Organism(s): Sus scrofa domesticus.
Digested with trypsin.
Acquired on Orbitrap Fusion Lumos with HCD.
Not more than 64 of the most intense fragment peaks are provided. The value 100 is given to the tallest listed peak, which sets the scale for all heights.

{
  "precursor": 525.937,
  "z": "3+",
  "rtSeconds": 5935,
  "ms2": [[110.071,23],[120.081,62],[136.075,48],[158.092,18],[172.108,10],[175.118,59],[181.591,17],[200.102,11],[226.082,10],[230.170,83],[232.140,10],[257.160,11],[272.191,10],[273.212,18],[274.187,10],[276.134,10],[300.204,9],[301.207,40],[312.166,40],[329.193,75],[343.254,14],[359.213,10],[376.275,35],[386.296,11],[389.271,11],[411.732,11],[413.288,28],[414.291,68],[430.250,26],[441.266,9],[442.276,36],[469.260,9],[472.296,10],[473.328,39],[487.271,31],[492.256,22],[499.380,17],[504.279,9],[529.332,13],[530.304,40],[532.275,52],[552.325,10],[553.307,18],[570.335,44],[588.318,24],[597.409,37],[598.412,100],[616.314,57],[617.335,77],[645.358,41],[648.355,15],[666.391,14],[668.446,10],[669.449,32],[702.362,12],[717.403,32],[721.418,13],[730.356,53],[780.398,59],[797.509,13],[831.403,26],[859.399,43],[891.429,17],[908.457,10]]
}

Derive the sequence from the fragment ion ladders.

Precursor m/z 525.937 at 3+ works out to 1574.789 Da neutral mass.

Start at 19.018 (water plus a proton) and follow the y series from the C-terminus:
y1 175.118: +156.100 = R
y2 232.140: +57.022 = G
y3 329.193: +97.053 = P
y4 442.276: +113.083 = L/I
y5 570.335: +128.059 = Q
y6 717.403: +147.068 = F
MH+ - last y ion: 858.39 = an unassigned stretch

b series, read from the N-terminus, starting from a proton (1.007):
b1 301.207: +300.200 = A with the terminal +229.16
b2 430.250: +129.043 = E
b3 487.271: +57.021 = G
b4 616.314: +129.043 = E
b5 730.356: +114.042 = N
b6 859.399: +129.043 = E

Peptide matched to the spectrum: [TMT6plex]-AEGENEFQIPGR, computed mass 1574.789 Da. Telling L from I takes more than these masses.

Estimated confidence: near certain
Fragment ions: imm(F) (120.081) | y1-NH3 (158.092) | y1 (175.118) | cleaved tag (230.170) | y2 (232.140) | a1 (273.212) | b1 (301.207) | y3-NH3 (312.166) | y3 (329.193) | b2 (430.250) | y4 (442.276) | b3-H2O (469.260) | b3 (487.271) | y5-NH3 (553.307) | y5 (570.335) | a4 (588.318) | b4 (616.314) | a5 (702.362) | y6 (717.403) | b5 (730.356) | a6 (831.403) | b6 (859.399)
Apparently also in the isolation window: [TMT6plex]-ALIAAQYSGAQVR (3+, m/z 526.30): y2 (274.187) | b2 (414.291) | y5 (530.304) | b4 (598.412) | y6 (617.335) | b5 (669.449) | y7 (780.398) | b6 (797.509) | y8 (908.457)